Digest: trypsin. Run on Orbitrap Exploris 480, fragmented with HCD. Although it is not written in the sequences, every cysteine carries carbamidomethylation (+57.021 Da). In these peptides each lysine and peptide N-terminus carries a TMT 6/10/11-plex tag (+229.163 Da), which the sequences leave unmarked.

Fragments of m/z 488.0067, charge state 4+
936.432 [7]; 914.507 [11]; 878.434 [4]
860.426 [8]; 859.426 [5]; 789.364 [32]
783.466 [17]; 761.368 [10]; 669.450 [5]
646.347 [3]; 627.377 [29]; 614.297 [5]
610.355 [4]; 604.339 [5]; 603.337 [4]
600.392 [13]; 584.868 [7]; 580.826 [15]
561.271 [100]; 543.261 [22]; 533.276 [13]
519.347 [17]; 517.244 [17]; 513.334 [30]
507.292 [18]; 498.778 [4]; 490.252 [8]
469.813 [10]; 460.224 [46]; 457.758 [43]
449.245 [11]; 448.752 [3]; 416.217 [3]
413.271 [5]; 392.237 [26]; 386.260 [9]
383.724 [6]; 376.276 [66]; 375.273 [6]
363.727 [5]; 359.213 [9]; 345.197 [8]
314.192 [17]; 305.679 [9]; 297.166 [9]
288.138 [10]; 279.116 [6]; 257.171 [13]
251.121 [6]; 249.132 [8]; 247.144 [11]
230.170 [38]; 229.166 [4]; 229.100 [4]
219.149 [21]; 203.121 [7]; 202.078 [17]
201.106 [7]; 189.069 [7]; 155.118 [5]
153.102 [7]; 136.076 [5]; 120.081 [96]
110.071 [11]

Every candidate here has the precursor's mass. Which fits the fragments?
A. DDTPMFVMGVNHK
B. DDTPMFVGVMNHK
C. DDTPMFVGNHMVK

The answer is A, DDTPMFVMGVNHK.

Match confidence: very high, 99%
Fragment annotation:
| m/z | ion |
|---|---|
| 561.271 | b3 |
| 120.081 | immonium F |
| 376.276 | y1 |
| 460.224 | b2 |
| 457.758 | y6 2+ |
| 230.170 | tag ion |
| 789.364 | b5 |
| 513.334 | y2 |
| 627.377 | y3 |
| 392.237 | y5 2+ |
| 543.261 | b3-H2O |
| 219.149 | FV-CO internal |
| 507.292 | y7 2+ |
| 314.192 | y3 2+ |
| 783.466 | y5 |
| 580.826 | y8 2+ |
| 533.276 | a3 |
| 257.171 | y2 2+ |
| 449.245 | y6-NH3 2+ |
| 914.507 | y6 |
| 247.144 | FV internal |
| 110.071 | immonium H |
| 761.368 | a5 |
| 288.138 | VMG internal |
| 305.679 | y3-NH3 2+ |
| 345.197 | b1 |
| 189.069 | MG internal |
| 201.106 | PM-CO internal |
| 936.432 | b6 |
| 279.116 | MF internal |
| 383.724 | y5-NH3 2+ |
| 251.121 | MF-CO internal |
| 363.727 | y4 2+ |
| 229.100 | PM internal |
| 498.778 | y7-NH3 2+ |
| 610.355 | y3-NH3 |
| 646.347 | y9 2+ |